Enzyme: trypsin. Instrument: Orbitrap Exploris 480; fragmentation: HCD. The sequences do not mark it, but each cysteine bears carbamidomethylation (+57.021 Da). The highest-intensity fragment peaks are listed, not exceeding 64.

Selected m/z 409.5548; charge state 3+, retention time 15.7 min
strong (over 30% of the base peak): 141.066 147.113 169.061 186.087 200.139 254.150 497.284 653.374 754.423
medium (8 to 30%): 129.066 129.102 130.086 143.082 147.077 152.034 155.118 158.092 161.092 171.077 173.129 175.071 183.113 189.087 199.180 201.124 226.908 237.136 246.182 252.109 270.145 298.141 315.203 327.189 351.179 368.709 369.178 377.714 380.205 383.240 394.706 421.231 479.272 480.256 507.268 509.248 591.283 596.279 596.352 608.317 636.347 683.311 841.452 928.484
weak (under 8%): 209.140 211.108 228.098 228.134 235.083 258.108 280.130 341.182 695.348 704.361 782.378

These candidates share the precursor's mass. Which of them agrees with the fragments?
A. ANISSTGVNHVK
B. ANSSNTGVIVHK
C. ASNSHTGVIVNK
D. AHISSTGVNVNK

ANISSTGVNHVK, option A. In terms of matched b and y ions, the counts are 13 for A, 3 for B, 2 for C and 1 for D.

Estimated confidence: near certain, 99%
Assignments: y1-H2O (129.10) | y1-NH3 (130.09) | internal SS-CO (147.08) | y1 (147.11) | a2 (158.09) | internal ST-CO (161.09) | b2-NH3 (169.06) | internal ST-H2O (171.08) | internal IS-CO (173.13) | internal SS (175.07) | internal IS-H2O (183.11) | b2 (186.09) | internal ST (189.09) | internal NI-CO (200.14) | internal IS (201.12) | internal HV-CO (209.14) | internal NI (228.13) | internal HV (237.14) | y2 (246.18) | internal NH (252.11) | y6++ (327.19) | internal VNH (351.18) | y7-H2O++ (368.71) | b4-NH3 (369.18) | y7++ (377.71) | y3 (383.24) | y8++ (421.23) | y4-H2O (479.27) | y4-NH3 (480.26) | y4 (497.28) | y5 (596.35) | y6-NH3 (636.35) | y6 (653.37) | y7 (754.42) | y8 (841.45) | y9 (928.48)